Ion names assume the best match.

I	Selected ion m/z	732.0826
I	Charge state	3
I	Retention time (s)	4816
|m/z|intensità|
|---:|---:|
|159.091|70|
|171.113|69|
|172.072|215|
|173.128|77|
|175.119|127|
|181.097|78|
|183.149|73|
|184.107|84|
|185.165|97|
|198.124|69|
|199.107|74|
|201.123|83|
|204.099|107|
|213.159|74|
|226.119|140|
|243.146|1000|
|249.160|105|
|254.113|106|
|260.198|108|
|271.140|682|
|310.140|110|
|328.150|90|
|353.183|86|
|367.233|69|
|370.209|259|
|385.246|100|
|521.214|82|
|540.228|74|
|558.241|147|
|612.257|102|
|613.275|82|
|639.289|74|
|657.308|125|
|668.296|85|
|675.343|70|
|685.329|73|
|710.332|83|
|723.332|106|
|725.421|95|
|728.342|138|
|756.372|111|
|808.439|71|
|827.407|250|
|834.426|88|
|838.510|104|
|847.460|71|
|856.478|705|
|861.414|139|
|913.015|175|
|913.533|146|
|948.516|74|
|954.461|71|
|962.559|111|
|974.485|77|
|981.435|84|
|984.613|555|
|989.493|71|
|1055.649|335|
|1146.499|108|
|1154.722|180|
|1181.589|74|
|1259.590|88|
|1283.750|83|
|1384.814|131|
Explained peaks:
260.20,y2 +LK
984.61,y9
1055.65,y10 +A
1154.72,y11 +V
1283.75,y12 +E
1384.81,y13 +T
856.48,y16++ +PTE
913.02,y17++ +L
962.56,y18++ +V
172.07,b1 +[Carbamidomethyl]-N
271.14,b2 +V
370.21,b3 +V
254.11,b2-NH3
353.18,b3-NH3
243.15,a2
171.11,int(VA)
173.13,int(VT-CO)
181.10,int(PT-H2O)
185.17,int(VL-CO)
199.11,int(PT)
201.12,int(VT)
213.16,int(VL)
310.14,int(PTE-H2O)
328.15,int(PTE)
558.24,int(PTETE)
657.31,int(PTETEV)
Suggested sequence: [Carbamidomethyl]-NVVLPTETEVAPAKDVTLLK, probability 0.80 / another sequence or form, probability 0.20
Neutral mass: 2193.226 Da

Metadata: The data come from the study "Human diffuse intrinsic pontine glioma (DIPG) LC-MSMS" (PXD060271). Sampled organism(s): Homo sapiens. Sample conditions: material: cells; extract: anti-Flag immunoprecipitation. The protease here was trypsin. Spectra were recorded on Q Exactive HF using HCD fragmentation.